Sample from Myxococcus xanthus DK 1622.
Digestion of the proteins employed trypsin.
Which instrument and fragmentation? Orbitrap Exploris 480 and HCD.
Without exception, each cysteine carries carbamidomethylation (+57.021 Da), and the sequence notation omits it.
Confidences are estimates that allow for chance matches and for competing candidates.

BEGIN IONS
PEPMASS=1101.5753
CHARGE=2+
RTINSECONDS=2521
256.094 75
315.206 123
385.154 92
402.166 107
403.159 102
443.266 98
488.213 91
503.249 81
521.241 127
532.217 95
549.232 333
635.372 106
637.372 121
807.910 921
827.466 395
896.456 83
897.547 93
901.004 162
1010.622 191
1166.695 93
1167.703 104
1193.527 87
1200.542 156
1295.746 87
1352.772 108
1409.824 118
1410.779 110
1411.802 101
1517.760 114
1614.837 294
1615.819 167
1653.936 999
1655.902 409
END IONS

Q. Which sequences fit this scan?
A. GSEQFPFGGEGVLIELVQAPK (prob. 99%)

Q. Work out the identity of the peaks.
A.
315.21  y(3)
443.27  y(4)
897.55  y(8)
1010.62  y(9)
1166.70  y(11)
1295.75  y(12)
1352.77  y(13)
1409.82  y(14)
1653.94  y(16)
827.47  y(16)^2
901.00  y(17)^2
402.17  b(4)
549.23  b(5)
256.09  b(3)-H2O
532.22  b(5)-NH3
521.24  a(5)
1167.70  y(11)+i

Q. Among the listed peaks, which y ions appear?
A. y3, y4, y8, y9, y11, y12, y13, y14, y16 and y17.

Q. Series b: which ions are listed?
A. b4 and b5.

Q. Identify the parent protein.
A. VOC domain-containing protein (MXAN_3575, Q1D6F8), residues 152 to 172.

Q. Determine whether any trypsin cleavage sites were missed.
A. Missed sites: 0.